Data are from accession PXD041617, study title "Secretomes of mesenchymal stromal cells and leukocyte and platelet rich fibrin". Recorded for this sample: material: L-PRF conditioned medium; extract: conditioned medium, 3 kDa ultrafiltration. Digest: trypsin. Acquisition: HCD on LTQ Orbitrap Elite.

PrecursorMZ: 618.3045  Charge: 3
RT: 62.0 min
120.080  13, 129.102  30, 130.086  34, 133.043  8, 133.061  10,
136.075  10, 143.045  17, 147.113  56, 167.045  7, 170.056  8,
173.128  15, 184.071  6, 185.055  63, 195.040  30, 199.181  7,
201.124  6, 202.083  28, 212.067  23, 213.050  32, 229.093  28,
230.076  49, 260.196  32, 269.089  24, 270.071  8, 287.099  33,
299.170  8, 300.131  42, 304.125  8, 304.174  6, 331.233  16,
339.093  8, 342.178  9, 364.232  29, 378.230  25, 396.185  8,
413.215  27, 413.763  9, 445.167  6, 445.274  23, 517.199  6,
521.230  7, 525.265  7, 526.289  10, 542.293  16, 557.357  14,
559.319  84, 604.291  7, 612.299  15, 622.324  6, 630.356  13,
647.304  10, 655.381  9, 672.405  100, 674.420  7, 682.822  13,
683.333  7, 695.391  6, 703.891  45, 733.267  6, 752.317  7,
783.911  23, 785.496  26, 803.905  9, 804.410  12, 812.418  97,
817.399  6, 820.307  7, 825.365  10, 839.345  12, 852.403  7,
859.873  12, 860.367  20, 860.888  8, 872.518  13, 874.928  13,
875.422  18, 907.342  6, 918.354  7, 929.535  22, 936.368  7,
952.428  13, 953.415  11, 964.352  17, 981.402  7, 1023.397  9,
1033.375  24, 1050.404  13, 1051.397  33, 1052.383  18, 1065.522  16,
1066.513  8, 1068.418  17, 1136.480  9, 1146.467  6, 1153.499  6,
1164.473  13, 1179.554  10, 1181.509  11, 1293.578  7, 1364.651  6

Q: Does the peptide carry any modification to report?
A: Yes. The peptide carries the following: carbamidomethylation on C4.

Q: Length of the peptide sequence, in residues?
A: 17 amino acid residues.

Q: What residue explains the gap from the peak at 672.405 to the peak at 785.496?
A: The gap is 113.091, which matches leucine or isoleucine (L/I), residue mass 113.084.

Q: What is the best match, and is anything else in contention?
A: {"DNGC(+57.02)FRSSGSLLNNAIK": 0.99}

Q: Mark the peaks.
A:
y1: 147.113
y2: 260.196
y3: 331.233
y4: 445.274
y5: 559.319
y6: 672.405
y7: 785.496
y8: 872.518
y9: 929.535
y12^2+: 630.356
y13^2+: 703.891
y14^2+: 783.911
y15^2+: 812.418
b2: 230.076
b3: 287.099
b10: 1068.418
b11: 1181.509
y1-H2O: 129.102
y1-NH3: 130.086
y5-NH3: 542.293
y6-NH3: 655.381
y15-NH3^2+: 803.905
b2-H2O: 212.067
b2-NH3: 213.050
b3-H2O: 269.089
b3-NH3: 270.071
b6-NH3: 733.267
b7-NH3: 820.307
b8-NH3: 907.342
b9-NH3: 964.352
b10-H2O: 1050.404
b10-NH3: 1051.397
b11-NH3: 1164.473
a2: 202.083
a11: 1153.499
precursor-H2O^3+: 612.299
internal SL-CO: 173.128
internal SL: 201.124
internal NN: 229.093
internal NAI: 299.170
internal NNA: 300.131
internal FR: 304.174
internal LNN: 342.178
internal LNNA: 413.215
internal GC(+57.02)FR: 521.230
immonium F: 120.080
immonium C(cam): 133.043
y15-NH3^2+ isotope: 804.410

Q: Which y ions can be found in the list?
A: y1, y2, y3, y4, y5, y6, y7, y8, y9, y12, y13, y14 and y15.

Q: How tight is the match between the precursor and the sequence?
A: Compared with the calculated m/z (618.3039), the error amounts to +1.0 ppm.

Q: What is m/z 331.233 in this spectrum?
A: Peak at m/z 331.233, assigned y3: the last 3 residues (AIK), charge 1+.